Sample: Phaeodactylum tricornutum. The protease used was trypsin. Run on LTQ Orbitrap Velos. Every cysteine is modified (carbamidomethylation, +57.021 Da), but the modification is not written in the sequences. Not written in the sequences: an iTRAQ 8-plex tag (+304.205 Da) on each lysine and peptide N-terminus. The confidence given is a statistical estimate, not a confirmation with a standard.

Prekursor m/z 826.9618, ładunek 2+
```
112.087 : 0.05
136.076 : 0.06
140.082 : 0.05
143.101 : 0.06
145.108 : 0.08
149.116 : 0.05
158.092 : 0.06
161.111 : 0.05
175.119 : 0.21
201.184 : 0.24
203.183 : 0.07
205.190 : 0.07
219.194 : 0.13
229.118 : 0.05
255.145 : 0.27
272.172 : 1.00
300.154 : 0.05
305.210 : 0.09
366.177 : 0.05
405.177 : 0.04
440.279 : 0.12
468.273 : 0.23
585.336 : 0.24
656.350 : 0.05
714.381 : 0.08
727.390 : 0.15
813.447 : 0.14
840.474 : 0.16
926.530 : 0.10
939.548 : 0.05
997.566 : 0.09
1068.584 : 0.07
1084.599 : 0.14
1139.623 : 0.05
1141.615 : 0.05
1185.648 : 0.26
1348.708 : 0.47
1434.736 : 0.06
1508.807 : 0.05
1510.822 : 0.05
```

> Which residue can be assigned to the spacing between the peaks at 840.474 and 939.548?
Observed difference: 99.074. Matching residue: valine (V). Residue mass: 99.068.

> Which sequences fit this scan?
* YTSAIVEALEPR	99%

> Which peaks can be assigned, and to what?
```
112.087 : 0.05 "imm. R-17"
136.076 : 0.06 "imm. Y"
140.082 : 0.05 "?"
143.101 : 0.06 "?"
145.108 : 0.08 "?"
149.116 : 0.05 "?"
158.092 : 0.06 "y1-17"
161.111 : 0.05 "?"
175.119 : 0.21 "y1"
201.184 : 0.24 "?"
203.183 : 0.07 "?"
205.190 : 0.07 "?"
219.194 : 0.13 "?"
229.118 : 0.05 "internal-VE"
255.145 : 0.27 "y2-17"
272.172 : 1.00 "y2"
300.154 : 0.05 "internal-VEA"
305.210 : 0.09 "tag ion"
366.177 : 0.05 "?"
405.177 : 0.04 "?"
440.279 : 0.12 "a1"
468.273 : 0.23 "b1"
585.336 : 0.24 "y5"
656.350 : 0.05 "b3"
714.381 : 0.08 "y6"
727.390 : 0.15 "b4"
813.447 : 0.14 "y7"
840.474 : 0.16 "b5"
926.530 : 0.10 "y8"
939.548 : 0.05 "b6"
997.566 : 0.09 "y9"
1068.584 : 0.07 "b7"
1084.599 : 0.14 "y10"
1139.623 : 0.05 "b8"
1141.615 : 0.05 "?"
1185.648 : 0.26 "y11"
1348.708 : 0.47 "?"
1434.736 : 0.06 "?"
1508.807 : 0.05 "?"
1510.822 : 0.05 "?"
```

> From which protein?
Uncharacterized protein (PTTT1_LOCUS50149, A0A8J9XCI6), residues 160 to 171.

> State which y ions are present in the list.
y1, y2, y5, y6, y7, y8, y9, y10 and y11.

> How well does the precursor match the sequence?
The expected m/z is 826.9617, making the error +0.2 ppm.

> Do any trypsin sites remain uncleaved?
No.